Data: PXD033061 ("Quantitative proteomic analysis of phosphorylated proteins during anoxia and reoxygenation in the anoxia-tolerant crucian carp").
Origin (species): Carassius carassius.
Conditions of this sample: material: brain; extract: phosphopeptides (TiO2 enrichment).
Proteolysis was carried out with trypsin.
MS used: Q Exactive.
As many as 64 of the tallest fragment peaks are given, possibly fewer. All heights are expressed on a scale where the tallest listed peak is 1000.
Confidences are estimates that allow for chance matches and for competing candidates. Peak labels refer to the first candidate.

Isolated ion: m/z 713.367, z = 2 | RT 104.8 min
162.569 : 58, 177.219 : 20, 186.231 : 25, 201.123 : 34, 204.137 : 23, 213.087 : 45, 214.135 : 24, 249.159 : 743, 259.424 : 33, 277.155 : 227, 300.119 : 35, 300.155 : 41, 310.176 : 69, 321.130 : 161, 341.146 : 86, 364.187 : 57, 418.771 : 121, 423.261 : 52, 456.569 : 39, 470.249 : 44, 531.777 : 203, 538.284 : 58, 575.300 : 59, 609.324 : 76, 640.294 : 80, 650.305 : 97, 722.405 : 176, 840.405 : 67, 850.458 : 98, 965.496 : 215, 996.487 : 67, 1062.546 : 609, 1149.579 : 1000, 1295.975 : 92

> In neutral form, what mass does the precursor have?
Taking the proton mass 1.00728 off the m/z and then multiplying by 2 gives 1424.719 Da.

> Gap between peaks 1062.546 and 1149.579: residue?
With a residue mass of 87.032, serine (S) matches the gap of 87.033.

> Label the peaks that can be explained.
{"y2": 310.176, "y3": 423.261, "y4": 538.284, "y5": 609.324, "y6": 722.405, "y7": 850.458, "y8": 965.496, "y9": 1062.546, "y9²⁺": 531.777, "y10": 1149.579, "y10²⁺": 575.300, "b2": 277.155, "b3": 364.187, "a2": 249.159, "int IS": 201.123, "int PD": 213.087, "int SPD": 300.119, "int LAD": 300.155, "int PDQ": 341.146, "int PDQLAD": 640.294}

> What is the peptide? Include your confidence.
YISPDQLADIYK (confident)